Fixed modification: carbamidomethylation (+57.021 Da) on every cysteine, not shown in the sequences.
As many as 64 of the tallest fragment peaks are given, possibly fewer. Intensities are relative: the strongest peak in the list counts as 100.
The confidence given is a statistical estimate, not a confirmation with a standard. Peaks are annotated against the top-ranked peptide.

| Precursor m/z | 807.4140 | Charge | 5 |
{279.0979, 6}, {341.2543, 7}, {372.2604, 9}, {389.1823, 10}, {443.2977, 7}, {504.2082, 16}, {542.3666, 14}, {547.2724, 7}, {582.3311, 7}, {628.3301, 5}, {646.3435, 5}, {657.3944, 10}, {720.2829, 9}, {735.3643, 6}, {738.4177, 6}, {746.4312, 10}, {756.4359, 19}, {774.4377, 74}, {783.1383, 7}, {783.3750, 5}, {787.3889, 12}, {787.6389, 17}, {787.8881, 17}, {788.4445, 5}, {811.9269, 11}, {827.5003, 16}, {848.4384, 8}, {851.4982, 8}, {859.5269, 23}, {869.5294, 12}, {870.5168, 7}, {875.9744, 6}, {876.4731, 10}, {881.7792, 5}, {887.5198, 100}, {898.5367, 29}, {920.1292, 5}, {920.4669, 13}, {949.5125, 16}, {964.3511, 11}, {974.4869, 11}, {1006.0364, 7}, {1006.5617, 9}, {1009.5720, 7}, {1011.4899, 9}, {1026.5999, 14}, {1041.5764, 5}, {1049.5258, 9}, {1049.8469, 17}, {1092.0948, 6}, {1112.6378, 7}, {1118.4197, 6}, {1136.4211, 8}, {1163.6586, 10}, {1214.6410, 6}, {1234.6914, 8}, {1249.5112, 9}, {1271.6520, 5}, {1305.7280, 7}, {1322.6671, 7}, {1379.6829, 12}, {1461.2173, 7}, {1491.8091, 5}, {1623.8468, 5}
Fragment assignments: 279.0979 is internal-YD | 341.2543 is b3 | 372.2604 is y3 | 389.1823 is internal-PQY | 443.2977 is y4 | 504.2082 is internal-PQYD | 542.3666 is y5 | 582.3311 is y11++ | 657.3944 is y6 | 720.2829 is internal-PQYDTD | 756.4359 is b8-H2O | 774.4377 is b8 | 811.9269 is y15++ | 827.5003 is y8 | 859.5269 is a9 | 875.9744 is y16++ | 876.4731 is y16++ 13C | 881.7792 is y24+++ | 887.5198 is b9 | 898.5367 is y9 | 920.1292 is y25+++ | 920.4669 is y25+++ 13C | 949.5125 is y17++ | 974.4869 is y26+++ | 1009.5720 is y10-NH3 | 1026.5999 is y10 | 1041.5764 is y19++ | 1049.5258 is y28+++ | 1092.0948 is y20++ | 1112.6378 is b11 | 1163.6586 is y11 | 1234.6914 is y12 | 1271.6520 is y23++ | 1305.7280 is y13 | 1379.6829 is y25++ | 1461.2173 is y26++ | 1491.8091 is y14
Best candidate: KIVSTTSGIPQYDTDEDTAIFKMWAAHQAAVDVAKPK
ID confidence: 99%
Lower-ranked matches: none found
Modified residues: none | Formula: C180H282N46O57S | Theoretical neutral mass: 4032.0303 Da | Error: +0.8 ppm | Matched intensity: 70% | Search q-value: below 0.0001 | Residues whose order the peaks leave open: K1-V3, S4-G8, P10-Q11, D15-D17, A19-I20, A30-V31, K35-K37

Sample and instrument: The sample is from Ovis aries. Sample details: strain: hair sheep. Digestion protease: trypsin. Data were collected on Q Exactive Plus.